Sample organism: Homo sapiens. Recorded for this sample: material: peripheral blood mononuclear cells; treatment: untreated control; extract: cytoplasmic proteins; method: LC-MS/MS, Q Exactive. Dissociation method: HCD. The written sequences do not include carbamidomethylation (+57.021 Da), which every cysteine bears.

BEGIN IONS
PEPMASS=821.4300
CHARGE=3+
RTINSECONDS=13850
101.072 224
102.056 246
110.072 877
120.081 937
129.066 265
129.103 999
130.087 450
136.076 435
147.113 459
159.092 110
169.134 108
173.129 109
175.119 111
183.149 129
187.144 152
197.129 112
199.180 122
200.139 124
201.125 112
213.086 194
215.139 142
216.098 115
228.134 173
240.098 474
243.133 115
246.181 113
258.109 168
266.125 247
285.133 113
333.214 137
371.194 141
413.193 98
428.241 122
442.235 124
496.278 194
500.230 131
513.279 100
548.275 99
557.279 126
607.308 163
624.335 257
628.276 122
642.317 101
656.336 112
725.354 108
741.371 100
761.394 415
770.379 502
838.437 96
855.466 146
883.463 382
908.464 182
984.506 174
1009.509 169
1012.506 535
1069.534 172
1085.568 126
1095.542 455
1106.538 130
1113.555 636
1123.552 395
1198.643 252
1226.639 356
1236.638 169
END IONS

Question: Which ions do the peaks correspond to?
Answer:
147.11 → y1
246.18 → y2
333.21 → y3
496.28 → y4
624.34 → y5
761.39 → y6
908.46 → y7
1009.51 → y8
1123.55 → y9
1236.64 → y10
258.11 → b2
371.19 → b3
500.23 → b4
656.34 → b5
770.38 → b6
883.46 → b7
442.24 → b7^2+
1012.51 → b8
1113.56 → b9
557.28 → b9^2+
1226.64 → b10
129.10 → y1-H2O
130.09 → y1-NH3
607.31 → y5-NH3
838.44 → y14-NH3^2+
240.10 → b2-H2O
1095.54 → b9-H2O
548.28 → b9-H2O^2+
102.06 → a1
855.47 → a7
984.51 → a8
1198.64 → a10
187.14 → internal-TI-CO
197.13 → internal-TI-H2O
200.14 → internal-NI-CO
215.14 → internal-TI
216.10 → internal-NT
228.13 → internal-NI
243.13 → internal-LE
266.13 → internal-HQ
285.13 → internal-FH
413.19 → internal-FHQ
513.28 → internal-LERN
101.07 → immonium Q
110.07 → immonium H
120.08 → immonium F
136.08 → immonium Y

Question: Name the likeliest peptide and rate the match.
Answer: (ac)-SQLERNIETIINTFHQYSVK
Conf.: very strong, 99%

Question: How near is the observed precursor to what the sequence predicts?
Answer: With a calculated m/z of 821.4273, the error comes to +3.3 ppm.

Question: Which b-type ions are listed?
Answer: b2, b3, b4, b5, b6, b7, b8, b9 and b10.

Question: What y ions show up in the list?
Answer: y1, y2, y3, y4, y5, y6, y7, y8, y9 and y10.

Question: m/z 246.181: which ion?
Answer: Peak at m/z 246.181, assigned y2: the last 2 residues (VK), charge 1+.